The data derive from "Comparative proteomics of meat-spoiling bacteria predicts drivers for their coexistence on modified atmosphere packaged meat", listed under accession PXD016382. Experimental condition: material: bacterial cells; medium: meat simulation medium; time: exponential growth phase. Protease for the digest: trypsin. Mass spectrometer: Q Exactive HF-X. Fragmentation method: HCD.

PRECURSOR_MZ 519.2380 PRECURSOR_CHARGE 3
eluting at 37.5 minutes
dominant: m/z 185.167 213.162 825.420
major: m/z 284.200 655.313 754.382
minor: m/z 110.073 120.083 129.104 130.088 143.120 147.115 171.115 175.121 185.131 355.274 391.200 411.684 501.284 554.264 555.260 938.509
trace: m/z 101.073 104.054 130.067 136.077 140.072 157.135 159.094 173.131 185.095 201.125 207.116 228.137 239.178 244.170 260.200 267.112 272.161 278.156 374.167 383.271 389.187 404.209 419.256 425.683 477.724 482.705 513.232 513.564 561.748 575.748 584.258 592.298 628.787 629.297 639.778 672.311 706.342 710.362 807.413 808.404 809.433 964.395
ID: (-17.03)-QTSFHEHNWQMK (fairly confident)
Modifications: cyclisation to pyroglutamate on the N-terminus | Formula: C69H94N20O20S | Theoretical neutral mass: 1554.6674 Da | Mass error: +15.9 ppm | Intensity explained: 17% | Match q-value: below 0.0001 | Measured neutral mass: 1554.692 Da | Order not shown by the fragments: Q1-T2, E6-H7
Fragment ions: 129.104 is y1-H2O, 120.083 is immonium F, 555.260 is y8++, 147.115 is y1, 110.073 is immonium H, 130.088 is y1-NH3, 584.258 is b5, 278.156 is y2, 185.095 is a2, 672.311 is y10++, 706.342 is y5, 159.094 is immonium W, 482.705 is b8++, 575.748 is b9++, 592.298 is y4, 639.778 is b10++, 104.054 is immonium M, 513.564 is precursor-NH3+++, 101.073 is immonium Q, 628.787 is y9++, 964.395 is b8, 513.232 is precursor-H2O+++, 389.187 is y3-NH3, 425.683 is b7++, 477.724 is y7-H2O++